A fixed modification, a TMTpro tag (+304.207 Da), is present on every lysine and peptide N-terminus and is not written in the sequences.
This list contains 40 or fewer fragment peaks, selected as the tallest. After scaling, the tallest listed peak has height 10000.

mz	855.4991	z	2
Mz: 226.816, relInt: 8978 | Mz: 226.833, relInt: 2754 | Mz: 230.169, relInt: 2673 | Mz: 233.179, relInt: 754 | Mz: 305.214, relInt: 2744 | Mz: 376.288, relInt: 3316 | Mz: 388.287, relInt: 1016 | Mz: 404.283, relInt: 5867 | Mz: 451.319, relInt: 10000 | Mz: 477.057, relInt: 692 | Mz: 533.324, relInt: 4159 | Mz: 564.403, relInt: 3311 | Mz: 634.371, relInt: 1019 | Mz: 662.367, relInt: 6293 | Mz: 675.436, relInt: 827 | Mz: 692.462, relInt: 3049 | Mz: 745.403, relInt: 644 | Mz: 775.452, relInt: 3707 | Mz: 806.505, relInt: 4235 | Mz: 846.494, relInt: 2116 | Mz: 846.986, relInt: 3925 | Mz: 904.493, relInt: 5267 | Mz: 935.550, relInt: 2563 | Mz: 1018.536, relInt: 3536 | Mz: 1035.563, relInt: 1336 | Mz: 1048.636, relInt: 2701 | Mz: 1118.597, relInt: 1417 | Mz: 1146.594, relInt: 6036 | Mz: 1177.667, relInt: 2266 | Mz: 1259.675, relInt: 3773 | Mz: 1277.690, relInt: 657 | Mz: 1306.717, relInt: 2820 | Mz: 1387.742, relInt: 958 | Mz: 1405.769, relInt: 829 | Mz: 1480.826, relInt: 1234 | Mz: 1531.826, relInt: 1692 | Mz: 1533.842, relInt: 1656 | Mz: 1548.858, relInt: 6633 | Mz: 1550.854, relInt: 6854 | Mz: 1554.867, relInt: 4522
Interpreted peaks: tag ion 305.214 | a1 376.288 | b1 404.283 | y1 451.319 | b2 533.324 | y2 564.403 | a3 634.371 | b3 662.367 | y3-NH3 675.436 | y3 692.462 | b4 775.452 | y4 806.505 | p-H2O^2+ 846.494 | p-NH3^2+ 846.986 | b5 904.493 | y5 935.550 | b6 1018.536 | y6 1048.636 | a7 1118.597 | b7 1146.594 | y7 1177.667 | b8 1259.675 | y8 1306.717
Proposed sequence: VEELENQLK 99%
Elemental formula: C63[13C]14H130N14[15N]4O24
Calculated monoisotopic mass: 1708.9856 Da
Matched intensity: 66%
Bonds covered: 8 of 8
Taxon: Bdellovibrio bacteriovorus
Precursor neutral mass: 1708.984 Da

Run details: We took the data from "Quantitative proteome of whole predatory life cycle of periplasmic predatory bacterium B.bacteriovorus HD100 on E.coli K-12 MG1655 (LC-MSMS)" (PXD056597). Sample source (organism): Bdellovibrio bacteriovorus HD100. Conditions of this sample: strain: HD100 and K-12 MG1655; material: cell pellet; genotype: wild type; medium: Ca/HEPES buffer. For digestion, trypsin was used. The instrument was Orbitrap Fusion Lumos.